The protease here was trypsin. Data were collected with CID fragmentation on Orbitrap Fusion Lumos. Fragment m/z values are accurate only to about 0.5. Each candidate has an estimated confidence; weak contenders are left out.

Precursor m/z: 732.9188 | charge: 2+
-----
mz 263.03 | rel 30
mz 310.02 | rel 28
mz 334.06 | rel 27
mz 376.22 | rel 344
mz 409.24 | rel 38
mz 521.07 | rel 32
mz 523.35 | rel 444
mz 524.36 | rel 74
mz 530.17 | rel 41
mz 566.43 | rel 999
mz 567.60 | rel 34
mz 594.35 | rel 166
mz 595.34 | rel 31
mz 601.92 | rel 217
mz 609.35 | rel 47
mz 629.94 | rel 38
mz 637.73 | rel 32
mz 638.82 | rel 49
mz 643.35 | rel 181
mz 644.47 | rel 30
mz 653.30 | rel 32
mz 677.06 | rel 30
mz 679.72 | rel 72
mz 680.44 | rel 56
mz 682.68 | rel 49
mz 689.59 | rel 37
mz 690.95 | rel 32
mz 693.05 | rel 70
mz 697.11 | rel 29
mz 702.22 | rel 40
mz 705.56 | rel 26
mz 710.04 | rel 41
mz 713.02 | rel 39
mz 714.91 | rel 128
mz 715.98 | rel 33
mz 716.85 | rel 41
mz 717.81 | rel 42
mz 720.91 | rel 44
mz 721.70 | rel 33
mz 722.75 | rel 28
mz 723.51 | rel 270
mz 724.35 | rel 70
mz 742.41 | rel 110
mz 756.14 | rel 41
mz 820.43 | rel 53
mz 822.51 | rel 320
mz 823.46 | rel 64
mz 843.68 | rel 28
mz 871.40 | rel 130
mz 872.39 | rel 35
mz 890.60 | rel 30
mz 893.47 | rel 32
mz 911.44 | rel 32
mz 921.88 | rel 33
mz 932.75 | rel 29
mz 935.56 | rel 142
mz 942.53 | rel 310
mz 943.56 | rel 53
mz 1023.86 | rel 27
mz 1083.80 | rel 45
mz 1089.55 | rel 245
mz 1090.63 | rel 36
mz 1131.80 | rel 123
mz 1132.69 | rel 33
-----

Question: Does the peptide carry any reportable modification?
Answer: Yes: a TMT 6/10/11-plex tag on K11.

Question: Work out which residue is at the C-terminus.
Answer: The residue is lysine (K).

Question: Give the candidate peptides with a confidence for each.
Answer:
1. DFAPVIVEAFK(tmt) (confidence 0.99)

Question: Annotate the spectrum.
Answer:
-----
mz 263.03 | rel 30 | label b2
mz 310.02 | rel 28 | label unknown
mz 334.06 | rel 27 | label b3
mz 376.22 | rel 344 | label y1
mz 409.24 | rel 38 | label unknown
mz 521.07 | rel 32 | label unknown
mz 523.35 | rel 444 | label y2
mz 524.36 | rel 74 | label y2 M+1
mz 530.17 | rel 41 | label b5
mz 566.43 | rel 999 | label y8++
mz 567.60 | rel 34 | label unknown
mz 594.35 | rel 166 | label y3
mz 595.34 | rel 31 | label y3 M+1
mz 601.92 | rel 217 | label y9++
mz 609.35 | rel 47 | label unknown
mz 629.94 | rel 38 | label unknown
mz 637.73 | rel 32 | label unknown
mz 638.82 | rel 49 | label unknown
mz 643.35 | rel 181 | label b6
mz 644.47 | rel 30 | label b6 M+1
mz 653.30 | rel 32 | label unknown
mz 677.06 | rel 30 | label unknown
mz 679.72 | rel 72 | label unknown
mz 680.44 | rel 56 | label unknown
mz 682.68 | rel 49 | label unknown
mz 689.59 | rel 37 | label unknown
mz 690.95 | rel 32 | label unknown
mz 693.05 | rel 70 | label unknown
mz 697.11 | rel 29 | label unknown
mz 702.22 | rel 40 | label unknown
mz 705.56 | rel 26 | label unknown
mz 710.04 | rel 41 | label unknown
mz 713.02 | rel 39 | label unknown
mz 714.91 | rel 128 | label unknown
mz 715.98 | rel 33 | label unknown
mz 716.85 | rel 41 | label unknown
mz 717.81 | rel 42 | label unknown
mz 720.91 | rel 44 | label unknown
mz 721.70 | rel 33 | label unknown
mz 722.75 | rel 28 | label unknown
mz 723.51 | rel 270 | label y4
mz 724.35 | rel 70 | label unknown
mz 742.41 | rel 110 | label b7
mz 756.14 | rel 41 | label unknown
mz 820.43 | rel 53 | label unknown
mz 822.51 | rel 320 | label y5
mz 823.46 | rel 64 | label y5 M+1
mz 843.68 | rel 28 | label unknown
mz 871.40 | rel 130 | label b8
mz 872.39 | rel 35 | label b8 M+1
mz 890.60 | rel 30 | label unknown
mz 893.47 | rel 32 | label unknown
mz 911.44 | rel 32 | label unknown
mz 921.88 | rel 33 | label unknown
mz 932.75 | rel 29 | label unknown
mz 935.56 | rel 142 | label y6
mz 942.53 | rel 310 | label b9
mz 943.56 | rel 53 | label b9 M+1
mz 1023.86 | rel 27 | label unknown
mz 1083.80 | rel 45 | label unknown
mz 1089.55 | rel 245 | label b10
mz 1090.63 | rel 36 | label b10 M+1
mz 1131.80 | rel 123 | label y8
mz 1132.69 | rel 33 | label y8 M+1
-----

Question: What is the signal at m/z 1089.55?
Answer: m/z 1089.55 = b10; the first 10 residues (DFAPVIVEAF), charge 1+.

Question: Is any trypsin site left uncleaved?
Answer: No missed cleavages.